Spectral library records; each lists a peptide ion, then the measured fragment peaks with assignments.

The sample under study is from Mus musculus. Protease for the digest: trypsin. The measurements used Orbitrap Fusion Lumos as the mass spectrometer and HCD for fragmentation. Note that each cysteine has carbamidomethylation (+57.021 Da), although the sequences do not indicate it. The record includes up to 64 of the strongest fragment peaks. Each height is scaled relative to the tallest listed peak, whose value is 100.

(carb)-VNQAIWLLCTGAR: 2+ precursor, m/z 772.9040
-----
123.944, 3
125.299, 4
126.451, 3
143.082, 7 b1+
149.305, 4
178.261, 25
226.830, 5
239.094, 8
243.109, 32 int(NQ)
257.124, 11 b2+
274.153, 8
303.178, 10 y3+
314.147, 20 int(NQA)
342.179, 6
385.183, 35 b3+
404.224, 11 y4+
439.192, 7 b4-NH3+
456.221, 56 b4+
524.300, 6
526.288, 6
558.566, 5
564.259, 18 y5+
569.306, 18 b5+
586.348, 5
677.344, 32 y6+
678.338, 7
755.401, 7
790.422, 31 y7+
791.435, 13
856.636, 5
976.502, 100 y8+
978.528, 10
1089.588, 41 y9+
1090.576, 25
1160.623, 23 y10+
-----
Conf.: 0.90